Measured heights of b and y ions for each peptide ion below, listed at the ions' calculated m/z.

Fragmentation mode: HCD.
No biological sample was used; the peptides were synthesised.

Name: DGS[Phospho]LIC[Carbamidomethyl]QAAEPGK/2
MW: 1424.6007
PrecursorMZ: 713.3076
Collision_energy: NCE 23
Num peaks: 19
147.113 2 y1
204.134 2 y2
301.187 100 y3
340.054 3 b3
430.230 19 y4
453.138 4 b4
487.242 2 y9^2
501.267 8 y5
566.222 8 b5
572.304 12 y6
700.362 10 y7
854.311 3 b7
860.393 67 y8
925.349 3 b8
973.477 22 y9
996.386 4 b9
1086.561 3 y10
1125.428 17 b10
1310.581 2 y12

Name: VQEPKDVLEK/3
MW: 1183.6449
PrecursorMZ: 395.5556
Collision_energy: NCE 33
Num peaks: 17
147.113 100 y1
228.134 33 b2
276.155 45 y2
349.179 1 b6^2
357.177 7 b3
366.219 5 y6^2
389.239 38 y3
414.745 79 y7^2
454.230 1 b4
488.308 31 y4
543.295 3 y9^2
603.335 50 y5
697.352 6 b6
731.430 32 y6
796.420 3 b7
828.483 60 y7
957.525 2 y8

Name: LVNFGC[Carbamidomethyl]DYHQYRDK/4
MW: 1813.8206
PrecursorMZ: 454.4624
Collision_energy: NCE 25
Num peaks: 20
147.113 16 y1
213.160 21 b2
327.203 5 b3
337.167 4 y7^3
423.714 5 y6^2
428.852 4 y9^3
447.860 6 y10^3
474.271 2 b4
496.882 13 y11^3
505.246 20 y7^2
534.897 8 y12^3
562.760 15 y8^2
567.919 2 y13^3
581.304 7 y4
642.775 21 y9^2
671.286 100 y10^2
709.363 5 y5
744.820 30 y11^2
801.841 8 y12^2
846.422 2 y6

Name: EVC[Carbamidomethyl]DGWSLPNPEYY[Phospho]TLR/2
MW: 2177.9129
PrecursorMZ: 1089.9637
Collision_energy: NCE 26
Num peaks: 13
175.119 2 y1
561.197 2 b5
632.280 5 y4
747.277 7 b6
795.344 6 y5
834.309 3 b7
947.393 6 b8
975.908 2 y15^2
1021.439 23 y7
1135.482 3 y8
1232.535 100 y9
1345.619 15 y10
1432.651 22 y11

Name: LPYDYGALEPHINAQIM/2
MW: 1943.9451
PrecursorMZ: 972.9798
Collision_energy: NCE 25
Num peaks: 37
150.058 2 y1
211.144 10 b2
263.142 7 y2
374.207 7 b3
391.201 3 y3
462.238 4 y4
489.234 20 b4
576.281 4 y5
628.801 7 b11^2
652.298 14 b5
685.343 5 b12^2
689.365 4 y6
709.319 4 b6
742.364 14 b13^2
777.883 19 b14^2
780.356 17 b7
786.380 11 y14^2
826.424 4 y7
841.912 100 b15^2
867.911 2 y15^2
893.440 16 b8
898.454 76 b16^2
916.438 33 y16^2
923.477 52 y8
1022.483 32 b9
1052.519 16 y9
1165.603 13 y10
1236.641 8 y11
1256.595 7 b11
1293.662 19 y12
1369.679 10 b12
1456.725 10 y13
1483.722 2 b13
1554.759 3 b14
1571.752 6 y14
1682.817 4 b15
1734.816 5 y15

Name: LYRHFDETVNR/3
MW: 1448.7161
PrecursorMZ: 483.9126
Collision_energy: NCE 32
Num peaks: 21
175.119 51 y1
217.132 5 b3^2
285.661 16 b4^2
289.162 25 y2
359.195 10 b5^2
388.230 33 y3
416.709 64 b6^2
433.256 29 b3
481.230 19 b7^2
489.278 54 y4
509.241 7 y8^2
531.754 9 b8^2
570.315 55 b4
587.292 33 y9^2
618.321 65 y5
668.823 100 y10^2
717.383 5 b5
733.348 60 y6
832.410 7 b6
880.416 14 y7
1017.475 10 y8

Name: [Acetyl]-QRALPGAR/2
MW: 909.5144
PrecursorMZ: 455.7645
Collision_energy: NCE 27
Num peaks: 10
175.119 100 y1
327.178 35 b2
370.730 16 y7^2
398.215 13 b3
400.230 94 y4
511.299 99 b4
513.314 33 y5
584.352 57 y6
665.373 28 b6
736.410 79 b7

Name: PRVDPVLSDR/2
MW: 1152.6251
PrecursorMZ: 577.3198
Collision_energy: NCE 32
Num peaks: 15
175.119 51 y1
254.161 11 b2
290.146 2 y2
353.230 2 b3
377.178 2 y3
468.257 95 b4
490.262 2 y4
528.793 3 y9^2
664.378 7 b6
686.383 100 y6
777.462 5 b7
801.410 5 y7
864.494 2 b8
900.479 10 y8
979.521 20 b9

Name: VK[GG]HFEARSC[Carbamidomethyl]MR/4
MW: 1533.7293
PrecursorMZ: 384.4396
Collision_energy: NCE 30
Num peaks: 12
175.119 5 y1
277.115 2 y4^2
306.159 4 y2
352.829 2 y8^3
390.684 34 y6^2
398.515 36 y9^3
454.213 2 b10^3
455.205 26 y7^2
466.190 1 y3
528.739 61 y8^2
553.222 4 y4
597.269 100 y9^2

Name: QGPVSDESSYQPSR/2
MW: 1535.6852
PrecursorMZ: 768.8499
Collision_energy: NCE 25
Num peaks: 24
175.119 4 y1
186.087 5 b2
262.151 4 y2
283.140 2 b3
359.204 100 y3
382.208 11 b4
469.241 4 b5
487.262 26 y4
578.249 2 y10^2
584.267 2 b6
650.326 13 y5
676.310 84 y12^2
704.821 16 y13^2
713.310 2 b7
737.358 22 y6
824.390 36 y7
953.432 26 y8
1050.438 6 b10
1068.459 47 y9
1155.491 95 y10
1178.496 12 b11
1254.560 5 y11
1351.612 14 y12
1408.634 2 y13

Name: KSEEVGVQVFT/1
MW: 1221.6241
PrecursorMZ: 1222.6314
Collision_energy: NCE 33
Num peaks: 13
216.134 7 b2
267.134 4 y2
345.177 12 b3
474.219 32 b4
494.261 5 y4
573.288 79 b5
630.309 39 b6
729.378 100 b7
749.419 4 y7
857.436 74 b8
878.462 2 y8
956.505 62 b9
1103.573 27 b10